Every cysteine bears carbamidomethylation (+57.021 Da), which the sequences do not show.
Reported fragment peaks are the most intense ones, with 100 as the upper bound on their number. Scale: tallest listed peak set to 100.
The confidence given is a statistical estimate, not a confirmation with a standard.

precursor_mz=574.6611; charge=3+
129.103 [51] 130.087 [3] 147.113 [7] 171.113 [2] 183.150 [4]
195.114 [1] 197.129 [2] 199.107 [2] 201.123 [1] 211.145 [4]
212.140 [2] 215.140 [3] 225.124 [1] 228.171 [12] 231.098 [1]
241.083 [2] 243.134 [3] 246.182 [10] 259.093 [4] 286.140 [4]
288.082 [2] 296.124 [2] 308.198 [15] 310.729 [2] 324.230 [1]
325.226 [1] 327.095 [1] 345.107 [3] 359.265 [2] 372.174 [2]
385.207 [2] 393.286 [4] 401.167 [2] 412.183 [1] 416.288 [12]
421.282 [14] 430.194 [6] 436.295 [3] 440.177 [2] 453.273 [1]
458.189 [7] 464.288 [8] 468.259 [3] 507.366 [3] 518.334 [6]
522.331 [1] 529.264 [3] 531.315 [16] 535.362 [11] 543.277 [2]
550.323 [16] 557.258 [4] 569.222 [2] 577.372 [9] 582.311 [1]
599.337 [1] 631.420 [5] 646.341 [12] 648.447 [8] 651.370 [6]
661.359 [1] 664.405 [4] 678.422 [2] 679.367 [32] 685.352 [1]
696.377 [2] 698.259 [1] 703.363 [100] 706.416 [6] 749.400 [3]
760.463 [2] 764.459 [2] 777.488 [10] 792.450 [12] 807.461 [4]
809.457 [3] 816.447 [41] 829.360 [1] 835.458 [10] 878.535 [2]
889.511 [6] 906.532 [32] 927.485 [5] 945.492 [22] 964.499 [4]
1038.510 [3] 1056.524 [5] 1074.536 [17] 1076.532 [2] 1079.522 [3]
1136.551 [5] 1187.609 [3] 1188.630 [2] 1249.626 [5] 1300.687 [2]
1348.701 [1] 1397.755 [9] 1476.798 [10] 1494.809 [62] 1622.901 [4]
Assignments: 129.103 (y1-H2O) | 130.087 (y1-NH3) | 147.113 (y1) | 171.113 (internal-LG) | 195.114 (internal-PP) | 211.145 (b2-NH3) | 215.140 (internal-IE-CO) | 225.124 (internal-IE-H2O) | 228.171 (b2) | 231.098 (internal-EE-CO) | 241.083 (internal-EE-H2O) | 243.134 (internal-IE) | 246.182 (y2) | 259.093 (internal-EE) | 286.140 (internal-LGD) | 288.082 (internal-GDD) | 308.198 (b3-NH3) | 324.230 (internal-PLI) | 325.226 (b3) | 345.107 (internal-GDDG) | 359.265 (y3) | 372.174 (internal-IEE) | 385.207 (internal-DGLV) | 401.167 (internal-LGDD) | 416.288 (y4) | 421.282 (internal-PPLI) | 436.295 (internal-KPPL) | 453.273 (internal-PLIE) | 507.366 (a5) | 518.334 (b5-NH3) | 531.315 (y5) | 535.362 (b5) | 550.323 (internal-PPLIE) | 582.311 (internal-PLIEE) | 631.420 (b6-NH3) | 646.341 (y6) | 648.447 (b6) | 679.367 (internal-PPLIEE) | 685.352 (y7-H2O) | 703.363 (y7) | 760.463 (b7-NH3) | 777.488 (b7) | 816.447 (y8) | 878.535 (a8) | 889.511 (b8-NH3) | 906.532 (b8) | 927.485 (y9-H2O) | 945.492 (y9) | 1056.524 (y10-H2O) | 1074.536 (y10) | 1187.609 (y11) | 1397.755 (y13) | 1476.798 (b14) | 1494.809 (y14) | 1622.901 (y15)
Matches:
1) VKPPLIEELGDDGLVK	firm
Mods: none | Precursor error: +0.2 ppm | Matched intensity: 80% | Backbone bonds with an ion: 14 of 15 | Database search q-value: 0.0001 | Protein's organism: Trichoplusia ni | Observed mass: 1720.961 Da | Residues the ladder does not order: P4-L5

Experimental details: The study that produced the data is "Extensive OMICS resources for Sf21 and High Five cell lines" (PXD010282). The study's record names Spodoptera frugiperda and Trichoplusia ni. The sample: strain: High Five; material: cells; extract: tryptic peptides, high pH reversed-phase prefractionated; method: MaxQuant Andromeda peak list, HCD FTMS. The sample was digested using trypsin. Where isotope peaks gave a fragment's charge, it was converted to its singly charged m/z.